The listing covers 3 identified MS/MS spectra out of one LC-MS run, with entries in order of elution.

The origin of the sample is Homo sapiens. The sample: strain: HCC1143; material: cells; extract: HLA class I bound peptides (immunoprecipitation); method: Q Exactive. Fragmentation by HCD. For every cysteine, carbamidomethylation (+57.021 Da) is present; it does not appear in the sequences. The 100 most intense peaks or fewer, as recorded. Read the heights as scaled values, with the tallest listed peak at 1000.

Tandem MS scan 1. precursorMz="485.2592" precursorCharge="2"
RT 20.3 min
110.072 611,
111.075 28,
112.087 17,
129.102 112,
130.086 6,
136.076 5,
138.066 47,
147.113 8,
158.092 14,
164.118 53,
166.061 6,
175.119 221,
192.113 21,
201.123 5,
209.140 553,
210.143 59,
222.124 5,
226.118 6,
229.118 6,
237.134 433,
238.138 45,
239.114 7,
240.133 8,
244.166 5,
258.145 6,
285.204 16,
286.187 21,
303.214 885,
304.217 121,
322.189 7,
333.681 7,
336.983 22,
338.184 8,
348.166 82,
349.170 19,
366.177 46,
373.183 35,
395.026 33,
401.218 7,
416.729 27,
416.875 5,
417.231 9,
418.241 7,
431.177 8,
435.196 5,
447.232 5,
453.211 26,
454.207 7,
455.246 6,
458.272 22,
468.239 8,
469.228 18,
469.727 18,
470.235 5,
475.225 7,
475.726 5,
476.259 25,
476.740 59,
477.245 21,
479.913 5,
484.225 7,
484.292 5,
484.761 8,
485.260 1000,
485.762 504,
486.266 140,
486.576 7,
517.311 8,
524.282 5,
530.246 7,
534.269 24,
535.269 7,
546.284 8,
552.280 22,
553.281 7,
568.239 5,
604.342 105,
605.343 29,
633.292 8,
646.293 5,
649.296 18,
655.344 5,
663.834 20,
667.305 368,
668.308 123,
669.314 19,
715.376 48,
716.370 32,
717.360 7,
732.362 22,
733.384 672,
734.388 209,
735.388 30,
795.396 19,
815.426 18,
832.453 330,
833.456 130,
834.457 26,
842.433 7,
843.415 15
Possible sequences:
1. HVESVDKR - 99%
Molecular formula: C40H68N14O14; Protein: Protein scribble homolog (SCRIB, Q14160); Protein positions: 13-20; Species: Homo sapiens
Peak annotations: 110.072 is immonium H; 111.075 is immonium H 13C; 112.087 is immonium R-NH3; 158.092 is y1-NH3; 175.119 is y1; 201.123 is int VE-CO; 209.140 is a2; 210.143 is a2 13C; 229.118 is int VE; 237.134 is b2; 238.138 is b2 13C; 285.204 is y2-H2O; 286.187 is y2-NH3; 303.214 is y2; 304.217 is y2 13C; 338.184 is a3; 348.166 is b3-H2O; 349.170 is b3-H2O 13C; 366.177 is b3; 401.218 is y3-NH3; 416.729 is y7 2+; 417.231 is y7 2+ 13C; 418.241 is y3; 431.177 is int ESVD; 435.196 is b4-H2O; 453.211 is b4; 476.259 is precursor-H2O 2+; 476.740 is precursor-NH3 2+; 477.245 is precursor-NH3 2+ 13C; 485.260 is precursor 2+; 485.762 is precursor 2+ 13C; 486.266 is precursor 2+ 13C2; 517.311 is y4; 524.282 is a5; 534.269 is b5-H2O; 535.269 is b5-H2O 13C; 552.280 is b5; 553.281 is b5 13C; 604.342 is y5; 605.343 is y5 13C; 649.296 is b6-H2O; 667.305 is b6; 668.308 is b6 13C; 669.314 is b6 13C2; 715.376 is y6-H2O; 733.384 is y6; 734.388 is y6 13C; 735.388 is y6 13C2; 795.396 is b7; 815.426 is y7-NH3; 832.453 is y7; 833.456 is y7 13C; 834.457 is y7 13C2

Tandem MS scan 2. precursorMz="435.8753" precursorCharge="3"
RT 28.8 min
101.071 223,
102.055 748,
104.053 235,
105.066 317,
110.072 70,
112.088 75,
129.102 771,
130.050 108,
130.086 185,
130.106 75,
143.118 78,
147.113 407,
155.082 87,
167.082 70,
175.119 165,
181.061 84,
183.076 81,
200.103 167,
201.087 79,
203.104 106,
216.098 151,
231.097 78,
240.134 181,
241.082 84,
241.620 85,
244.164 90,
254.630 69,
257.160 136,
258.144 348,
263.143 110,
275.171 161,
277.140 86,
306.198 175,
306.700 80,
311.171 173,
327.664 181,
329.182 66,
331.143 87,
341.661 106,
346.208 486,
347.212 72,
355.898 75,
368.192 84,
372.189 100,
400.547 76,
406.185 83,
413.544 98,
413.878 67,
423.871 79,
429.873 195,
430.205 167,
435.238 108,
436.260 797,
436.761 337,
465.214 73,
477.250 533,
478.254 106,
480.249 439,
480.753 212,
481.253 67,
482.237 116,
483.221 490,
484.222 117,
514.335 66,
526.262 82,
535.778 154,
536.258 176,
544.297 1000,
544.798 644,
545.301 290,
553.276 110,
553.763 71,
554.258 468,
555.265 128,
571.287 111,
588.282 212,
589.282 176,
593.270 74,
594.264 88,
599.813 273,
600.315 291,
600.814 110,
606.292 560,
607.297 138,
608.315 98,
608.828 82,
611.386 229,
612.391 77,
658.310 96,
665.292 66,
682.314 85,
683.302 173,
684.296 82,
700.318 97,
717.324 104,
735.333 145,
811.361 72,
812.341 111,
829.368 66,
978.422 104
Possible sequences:
1. QAKGDAEEMAQK - 99%
Molecular formula: C52H88N16O21S; Protein: Band 4.1-like protein 2 (EPB41L2, O43491); Protein positions: 124-135; Species: Homo sapiens
Peak annotations: 101.071 is a1; 102.055 is immonium E; 104.053 is immonium M; 129.102 is y1-H2O; 130.086 is y1-NH3; 130.106 is y1-H2O 13C; 147.113 is y1; 183.076 is b2-NH3; 200.103 is b2; 201.087 is int AE; 241.620 is b5-H2O 2+; 257.160 is y2-H2O; 258.144 is y2-NH3; 275.171 is y2; 277.140 is b6-H2O 2+; 311.171 is b3-NH3; 329.182 is y3-NH3; 331.143 is int MAQ; 341.661 is b7-H2O 2+; 346.208 is y3; 347.212 is y3 13C; 368.192 is b4-NH3; 372.189 is int AKGD; 406.185 is b8-H2O 2+; 429.873 is precursor-H2O 3+; 430.205 is precursor-H2O 3+ 13C; 477.250 is y4; 478.254 is y4 13C; 482.237 is b5-H2O; 483.221 is b5-NH3; 484.222 is b5-NH3 13C; 553.276 is b6-H2O; 553.763 is y10 2+; 554.258 is b6-NH3; 555.265 is b6-NH3 13C; 571.287 is b6; 588.282 is y5-H2O; 606.292 is y5; 607.297 is y5 13C; 682.314 is b7-H2O; 683.302 is b7-NH3; 717.324 is y6-H2O; 735.333 is y6; 811.361 is b8-H2O; 812.341 is b8-NH3; 829.368 is b8; 978.422 is y9

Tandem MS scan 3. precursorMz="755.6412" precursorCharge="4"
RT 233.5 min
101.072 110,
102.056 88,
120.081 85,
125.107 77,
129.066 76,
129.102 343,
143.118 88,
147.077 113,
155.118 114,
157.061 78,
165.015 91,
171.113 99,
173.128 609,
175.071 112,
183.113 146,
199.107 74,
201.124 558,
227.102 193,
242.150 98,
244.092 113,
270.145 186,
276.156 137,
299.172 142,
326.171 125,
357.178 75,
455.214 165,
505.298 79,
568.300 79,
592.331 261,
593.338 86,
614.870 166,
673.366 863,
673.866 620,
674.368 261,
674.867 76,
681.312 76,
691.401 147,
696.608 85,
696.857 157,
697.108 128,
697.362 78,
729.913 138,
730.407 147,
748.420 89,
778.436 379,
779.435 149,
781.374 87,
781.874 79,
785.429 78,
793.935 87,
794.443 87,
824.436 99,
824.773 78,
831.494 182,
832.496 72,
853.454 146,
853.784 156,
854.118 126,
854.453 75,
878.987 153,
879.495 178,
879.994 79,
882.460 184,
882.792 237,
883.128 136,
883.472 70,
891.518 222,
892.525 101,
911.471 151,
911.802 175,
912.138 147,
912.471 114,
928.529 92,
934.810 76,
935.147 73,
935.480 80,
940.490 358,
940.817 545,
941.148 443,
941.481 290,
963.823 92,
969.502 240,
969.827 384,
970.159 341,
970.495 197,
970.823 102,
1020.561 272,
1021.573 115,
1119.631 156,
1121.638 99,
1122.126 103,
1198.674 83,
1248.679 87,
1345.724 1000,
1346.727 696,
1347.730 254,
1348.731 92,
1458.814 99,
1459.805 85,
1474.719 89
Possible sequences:
1. LSSSSSNDSGNKVGIQLPEVELSVSTKKE - 99%
Molecular formula: C126H215N35O50; Protein: Neuroblast differentiation-associated protein AHNAK (AHNAK, Q09666); Protein positions: 5862-5890; Species: Homo sapiens
Peak annotations: 101.072 is immonium Q; 102.056 is immonium E; 143.118 is int GI-CO; 147.077 is int SS-CO; 157.061 is int SS-H2O; 171.113 is int GI; 173.128 is a2; 175.071 is int SS; 183.113 is b2-H2O; 199.107 is int PE-CO; 201.124 is b2; 227.102 is int PE; 242.150 is int IQ; 270.145 is b3-H2O; 276.156 is y2; 299.172 is int GIQ; 326.171 is int PEV; 357.178 is b4-H2O; 455.214 is int PEVE; 505.298 is y4; 568.300 is int PEVEL; 592.331 is y5; 593.338 is y5 13C; 673.366 is y12 2+; 673.866 is y12 2+ 13C; 674.368 is y12 2+ 13C2; 674.867 is y12 2+ 13C3; 691.401 is y6; 729.913 is y13 2+; 778.436 is y7; 779.435 is y7 13C; 781.374 is b16 2+; 781.874 is b16 2+ 13C; 785.429 is y14-NH3 2+; 793.935 is y14 2+; 794.443 is y14 2+ 13C; 824.436 is y23 3+; 824.773 is y23 3+ 13C; 853.454 is y24 3+; 853.784 is y24 3+ 13C; 854.118 is y24 3+ 13C2; 854.453 is y24 3+ 13C3; 878.987 is y16 2+; 879.495 is y16 2+ 13C; 879.994 is y16 2+ 13C2; 882.460 is y25 3+; 882.792 is y25 3+ 13C; 883.128 is y25 3+ 13C2; 891.518 is y8; 892.525 is y8 13C; 911.471 is y26 3+; 911.802 is y26 3+ 13C; 912.138 is y26 3+ 13C2; 912.471 is y26 3+ 13C3; 928.529 is y17 2+; 940.490 is y27 3+; 940.817 is y27 3+ 13C; 941.148 is y27 3+ 13C2; 941.481 is y27 3+ 13C3; 969.502 is y28 3+; 969.827 is y28 3+ 13C; 970.159 is y28 3+ 13C2; 970.495 is y28 3+ 13C3; 1020.561 is y9; 1021.573 is y9 13C; 1119.631 is y10; 1121.638 is y21 2+; 1248.679 is y11; 1345.724 is y12; 1346.727 is y12 13C; 1347.730 is y12 13C2; 1348.731 is y12 13C3; 1458.814 is y13